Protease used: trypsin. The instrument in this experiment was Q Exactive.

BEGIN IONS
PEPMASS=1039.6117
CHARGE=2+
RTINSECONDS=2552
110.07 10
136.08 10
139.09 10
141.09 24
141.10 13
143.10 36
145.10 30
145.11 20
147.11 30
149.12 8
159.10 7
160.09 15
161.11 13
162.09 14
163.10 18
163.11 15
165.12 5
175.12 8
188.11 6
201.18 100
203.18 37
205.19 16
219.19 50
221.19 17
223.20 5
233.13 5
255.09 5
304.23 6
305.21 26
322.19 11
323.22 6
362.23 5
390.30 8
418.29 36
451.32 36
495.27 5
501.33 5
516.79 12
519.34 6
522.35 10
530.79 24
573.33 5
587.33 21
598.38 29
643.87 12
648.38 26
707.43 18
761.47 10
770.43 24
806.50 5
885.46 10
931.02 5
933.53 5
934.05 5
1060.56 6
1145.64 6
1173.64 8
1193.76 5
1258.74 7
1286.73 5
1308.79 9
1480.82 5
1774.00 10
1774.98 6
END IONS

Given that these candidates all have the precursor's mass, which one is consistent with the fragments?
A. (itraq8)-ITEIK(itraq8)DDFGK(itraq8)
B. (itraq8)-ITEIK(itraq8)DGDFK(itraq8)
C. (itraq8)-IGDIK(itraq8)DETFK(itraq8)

Which one? B, (itraq8)-ITEIK(itraq8)DGDFK(itraq8). The b and y ions that match come to 9 for A, 11 for B and 4 for C.

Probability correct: 99%
Assigned peaks:
y1	451.32
y2	598.38
y4	770.43
y5	885.46
b1	418.29
b2	519.34
b3	648.38
b4	761.47
b5	1193.76
b6	1308.79
b8	1480.82
b2-H2O	501.33
a1	390.30
whole tag	305.21
Probable co-eluting peptide: (itraq8)-TSRPENAIIYNNNEDFQVGQAK(itraq8) (3+, m/z 1039.54): y2 522.35, y4 707.43, y5 806.50, b7 1060.56, b8 1173.64, b9 1286.73